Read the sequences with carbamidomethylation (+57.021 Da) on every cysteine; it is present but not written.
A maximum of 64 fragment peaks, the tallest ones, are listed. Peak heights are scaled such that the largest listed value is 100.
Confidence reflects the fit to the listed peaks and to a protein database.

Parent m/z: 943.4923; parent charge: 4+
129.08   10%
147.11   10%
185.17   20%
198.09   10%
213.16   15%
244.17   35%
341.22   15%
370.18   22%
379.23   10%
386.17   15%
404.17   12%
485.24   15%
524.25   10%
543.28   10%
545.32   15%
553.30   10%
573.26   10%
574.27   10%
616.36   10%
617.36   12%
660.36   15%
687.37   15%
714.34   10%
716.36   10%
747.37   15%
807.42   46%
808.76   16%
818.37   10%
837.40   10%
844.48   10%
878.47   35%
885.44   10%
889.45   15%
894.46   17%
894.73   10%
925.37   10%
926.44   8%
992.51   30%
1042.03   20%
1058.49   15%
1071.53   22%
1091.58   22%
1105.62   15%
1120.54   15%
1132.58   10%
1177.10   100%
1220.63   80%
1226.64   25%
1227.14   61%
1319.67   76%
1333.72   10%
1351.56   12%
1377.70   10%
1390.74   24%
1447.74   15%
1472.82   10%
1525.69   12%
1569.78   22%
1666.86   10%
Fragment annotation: y1 +K 147.11; y2 +P 244.17; y6 660.36; y7 +F 807.42; y8 +A 878.47; y9 +N 992.51; y10^2+ +L 553.30; y11 +D 1220.63; y12 +V 1319.67; b2 +LV 213.16; b3 +Q 341.22; b6 +FQA 687.37; b19^2+ 1042.03; b20^2+ +V 1091.58; b23^2+ +GGG 1177.10; b24^2+ +V 1226.64; b26^3+ +VD 889.45; y31-NH3^2+ 1569.78; a2 185.17; b24^2+ isotope 1227.14
Proposed peptide: LVQFQAPHLEEPHLGLESGVGGGVVDLNAFDSTLPK (90%)
Formula: C170H264N44O53; Mass error: +2.3 ppm; Explained intensity: 58%; Bond coverage: 15 of 35; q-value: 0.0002; From protein: Oxaloacetate tautomerase Fahd2a, mitochondrial (Fahd2a, Q3TC72); Residues: 29-64; Taxon: Mus musculus; Observed mass: 3769.940 Da; Residues the ladder does not order: L1-V2, F4-A6, P7-G19, D31-L34

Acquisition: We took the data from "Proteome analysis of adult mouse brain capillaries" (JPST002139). The specimen is from Mus musculus. The study sets up a method to isolate brain capillaries from a single mouse brain for proteomic analysis of the blood-brain barrier. This deposit holds the adult mouse data: brain capillary fractions and whole brain lysates, later compared with neonatal capillary fractions. The sample: time: adult. Digestion protease: trypsin. The spectra were recorded on TripleTOF 5600.